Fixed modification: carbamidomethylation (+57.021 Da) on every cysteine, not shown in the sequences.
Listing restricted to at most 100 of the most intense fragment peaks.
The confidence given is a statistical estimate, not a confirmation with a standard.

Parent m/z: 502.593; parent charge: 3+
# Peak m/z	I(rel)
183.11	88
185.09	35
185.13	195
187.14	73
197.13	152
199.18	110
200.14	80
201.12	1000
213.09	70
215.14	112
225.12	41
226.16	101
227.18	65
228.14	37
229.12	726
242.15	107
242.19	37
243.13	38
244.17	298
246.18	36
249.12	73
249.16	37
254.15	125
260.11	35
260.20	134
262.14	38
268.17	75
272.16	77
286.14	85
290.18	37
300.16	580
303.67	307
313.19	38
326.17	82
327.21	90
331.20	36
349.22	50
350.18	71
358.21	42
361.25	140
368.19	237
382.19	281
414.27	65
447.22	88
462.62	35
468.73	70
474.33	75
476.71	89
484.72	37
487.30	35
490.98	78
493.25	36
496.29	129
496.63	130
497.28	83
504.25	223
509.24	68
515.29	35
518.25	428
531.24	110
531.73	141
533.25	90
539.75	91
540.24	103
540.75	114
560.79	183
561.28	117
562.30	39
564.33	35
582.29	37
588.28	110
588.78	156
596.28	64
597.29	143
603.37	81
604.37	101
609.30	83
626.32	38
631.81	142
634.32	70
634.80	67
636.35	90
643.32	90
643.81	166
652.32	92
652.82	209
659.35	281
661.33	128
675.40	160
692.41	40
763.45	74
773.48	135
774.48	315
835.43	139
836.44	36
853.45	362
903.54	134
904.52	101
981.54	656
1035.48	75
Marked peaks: nothing assigned
Best hit: no peptide assigned
Observed mass: 1504.757 Da

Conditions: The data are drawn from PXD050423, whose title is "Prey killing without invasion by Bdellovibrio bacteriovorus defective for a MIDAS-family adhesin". Proteolysis was carried out with trypsin. Setup: Q Exactive, HCD.